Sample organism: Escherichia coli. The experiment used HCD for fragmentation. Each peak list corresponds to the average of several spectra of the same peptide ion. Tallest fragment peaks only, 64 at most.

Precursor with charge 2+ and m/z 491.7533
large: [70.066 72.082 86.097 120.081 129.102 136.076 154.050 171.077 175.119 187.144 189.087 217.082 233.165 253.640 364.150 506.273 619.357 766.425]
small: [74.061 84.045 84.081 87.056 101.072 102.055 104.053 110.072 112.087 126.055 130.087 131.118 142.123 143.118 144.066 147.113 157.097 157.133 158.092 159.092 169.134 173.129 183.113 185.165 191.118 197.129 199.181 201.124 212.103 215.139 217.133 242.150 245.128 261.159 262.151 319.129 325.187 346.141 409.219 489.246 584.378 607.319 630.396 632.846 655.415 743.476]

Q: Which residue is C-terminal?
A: R (arginine).

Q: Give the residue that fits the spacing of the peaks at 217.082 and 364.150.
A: The spacing of 147.068 matches phenylalanine (F), whose residue mass is 147.068.

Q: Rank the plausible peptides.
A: SEFLPFSR 0.99

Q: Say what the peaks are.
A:
L/I immonium 86.097
y4 506.273
F immonium 120.081
b2 217.082
a2 189.087
y6 766.425
b3 364.150
P immonium 70.066
y1 175.119
y5 619.357
internal FL-CO 233.165
y4^2+ 253.640
y4-NH3 489.246
E immonium 102.055
y2-NH3 245.128
E-H2O immonium 84.045
internal FL 261.159
y3 409.219
y1-NH3 158.092
y2 262.151
b3-H2O 346.141
R-NH3 immonium 112.087

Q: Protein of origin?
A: UDP-4-amino-4-deoxy-L-arabinose--oxoglutarate aminotransferase (arnB, P77690), residues 8 to 15.

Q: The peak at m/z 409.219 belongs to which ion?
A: The ion at m/z 409.219 is y3, corresponding to the last 3 residues (FSR), charge 1+.